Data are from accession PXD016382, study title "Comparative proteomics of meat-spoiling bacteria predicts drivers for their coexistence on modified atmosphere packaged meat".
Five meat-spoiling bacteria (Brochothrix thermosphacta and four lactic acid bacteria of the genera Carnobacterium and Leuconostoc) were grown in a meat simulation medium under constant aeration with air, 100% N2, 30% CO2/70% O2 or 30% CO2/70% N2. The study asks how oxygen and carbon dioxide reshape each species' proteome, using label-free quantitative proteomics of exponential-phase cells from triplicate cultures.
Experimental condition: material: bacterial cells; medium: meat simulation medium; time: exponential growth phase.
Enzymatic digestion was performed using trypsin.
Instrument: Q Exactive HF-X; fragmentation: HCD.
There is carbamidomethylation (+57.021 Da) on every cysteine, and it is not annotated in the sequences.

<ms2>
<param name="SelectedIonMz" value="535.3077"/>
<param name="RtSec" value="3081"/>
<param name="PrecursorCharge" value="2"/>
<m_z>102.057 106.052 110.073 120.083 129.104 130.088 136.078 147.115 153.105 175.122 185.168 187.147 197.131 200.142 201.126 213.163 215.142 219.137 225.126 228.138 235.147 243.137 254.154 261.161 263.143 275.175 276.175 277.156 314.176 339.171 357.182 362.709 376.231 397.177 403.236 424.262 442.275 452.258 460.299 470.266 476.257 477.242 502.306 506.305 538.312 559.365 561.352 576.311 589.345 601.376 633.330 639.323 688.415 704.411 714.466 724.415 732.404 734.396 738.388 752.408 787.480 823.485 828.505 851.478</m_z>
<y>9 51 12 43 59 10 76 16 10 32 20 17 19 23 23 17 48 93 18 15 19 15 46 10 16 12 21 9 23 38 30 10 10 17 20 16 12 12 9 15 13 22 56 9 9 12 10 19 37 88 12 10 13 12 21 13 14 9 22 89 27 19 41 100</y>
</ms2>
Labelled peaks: y1 106.052; y2 219.137; b2 276.175; b4 476.257; b5 589.345; b6 752.408; b7 851.478; y2-H2O 201.126; b6-H2O 734.396; a5 561.352; a6 724.415; a7 823.485; internal AEI 314.176; internal IYV 376.231; internal KAEI 442.275; internal AEIY 477.242; immonium E 102.057; immonium F 120.083; immonium Y 136.078
Matches:
* FKAEIYVLS, probability 99%
Formula: C52H80N10O14
Precursor error: +14.3 ppm
Intensity explained: 41%
Bond coverage: 6 of 8
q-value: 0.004
Precursor neutral mass: 1068.601 Da